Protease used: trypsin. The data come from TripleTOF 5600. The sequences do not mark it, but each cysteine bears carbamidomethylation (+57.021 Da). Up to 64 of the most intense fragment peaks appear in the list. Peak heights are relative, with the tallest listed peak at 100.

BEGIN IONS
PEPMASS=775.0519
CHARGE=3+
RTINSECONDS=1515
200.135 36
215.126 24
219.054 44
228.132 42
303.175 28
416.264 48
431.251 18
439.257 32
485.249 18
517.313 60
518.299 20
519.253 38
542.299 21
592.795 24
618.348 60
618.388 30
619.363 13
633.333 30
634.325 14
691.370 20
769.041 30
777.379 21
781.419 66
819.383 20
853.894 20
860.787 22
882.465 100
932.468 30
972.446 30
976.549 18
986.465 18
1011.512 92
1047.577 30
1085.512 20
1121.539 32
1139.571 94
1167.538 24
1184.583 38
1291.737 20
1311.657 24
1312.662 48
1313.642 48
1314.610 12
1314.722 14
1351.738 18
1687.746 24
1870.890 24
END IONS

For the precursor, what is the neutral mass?
2322.134 Da, the result of (m/z minus 1.00728) times 3.

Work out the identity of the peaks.
303.175 is y3 +AGR; 416.264 is y4 +L; 517.313 is y5 +T; 618.348 is y6 +T; 781.419 is y7 +Y; 882.465 is y8 +T; 1011.512 is y9 +E; 1139.571 is y10 +Q; 1351.738 is y12 +LV; 228.132 is b2 +NI; 542.299 is b5 +VTN; 1085.512 is b10; 1184.583 is b11 +V; 1312.662 is b12 +Q; 1121.539 is y10-H2O; 1167.538 is b11-NH3; 769.041 is p-H2O^3

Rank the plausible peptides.
NIVTNEEGDLVQETYTTLAGR
Confidence: firm, 99%